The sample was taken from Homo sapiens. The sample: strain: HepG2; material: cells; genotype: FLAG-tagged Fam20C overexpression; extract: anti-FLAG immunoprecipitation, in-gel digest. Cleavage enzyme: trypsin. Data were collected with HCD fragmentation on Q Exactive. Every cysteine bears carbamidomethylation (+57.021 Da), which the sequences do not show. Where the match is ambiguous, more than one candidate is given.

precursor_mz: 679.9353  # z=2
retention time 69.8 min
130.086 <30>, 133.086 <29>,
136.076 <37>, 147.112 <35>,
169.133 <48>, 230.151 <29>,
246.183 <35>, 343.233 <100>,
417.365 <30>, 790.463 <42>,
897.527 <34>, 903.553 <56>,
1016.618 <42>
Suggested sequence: RMILIYLLPVK 99%
Formula: C66H115N15O13S; Monoisotopic mass: 1357.8519 Da; Precursor error: +3.0 ppm; Bond coverage: 5 of 10; Precursor neutral mass: 1357.856 Da; Residues the ladder does not order: R1-Y6
What each peak is: [(130.09, "y1-NH3"), (136.08, "immonium Y"), (147.11, "y1"), (246.18, "y2"), (343.23, "y3"), (790.46, "b6"), (903.55, "b7"), (1016.62, "b8")]